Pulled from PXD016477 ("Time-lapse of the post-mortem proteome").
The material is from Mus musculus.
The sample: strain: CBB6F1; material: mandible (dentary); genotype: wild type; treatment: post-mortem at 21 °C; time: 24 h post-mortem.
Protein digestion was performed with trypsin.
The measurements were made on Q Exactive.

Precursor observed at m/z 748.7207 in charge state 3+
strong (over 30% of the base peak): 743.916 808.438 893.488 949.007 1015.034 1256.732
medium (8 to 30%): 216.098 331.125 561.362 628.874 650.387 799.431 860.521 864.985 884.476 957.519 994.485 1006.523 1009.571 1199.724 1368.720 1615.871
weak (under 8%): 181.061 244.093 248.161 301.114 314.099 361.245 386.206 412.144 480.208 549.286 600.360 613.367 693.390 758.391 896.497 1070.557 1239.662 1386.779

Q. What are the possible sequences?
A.
- SQDQGIETEGPNKGNKSIITK 0.99

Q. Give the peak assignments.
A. 248.16 -> y2, 361.25 -> y3, 561.36 -> y5, 860.52 -> y8, 1199.72 -> y11, 600.36 -> y11^2, 1256.73 -> y12, 628.87 -> y12^2, 693.39 -> y13^2, 743.92 -> y14^2, 1615.87 -> y15, 808.44 -> y15^2, 864.99 -> y16^2, 893.49 -> y17^2, 957.52 -> y18^2, 1015.03 -> y19^2, 216.10 -> b2, 331.13 -> b3, 799.43 -> y15-H2O^2, 884.48 -> y17-H2O^2, 949.01 -> y18-NH3^2, 1006.52 -> y19-NH3^2, 1070.56 -> y20-NH3^2, 314.10 -> b3-NH3, 244.09 -> int. QD, 301.11 -> int. DQG

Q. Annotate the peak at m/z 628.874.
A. At m/z 628.874 the ion is y12^2, which denotes the last 12 residues (GPNKGNKSIITK), charge 2+.

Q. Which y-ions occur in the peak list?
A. y2, y3, y5, y8, y11, y12, y13, y14, y15, y16, y17, y18 and y19.

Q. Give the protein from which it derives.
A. Dentin sialophosphoprotein (Dspp, P97399), residues 359 to 379.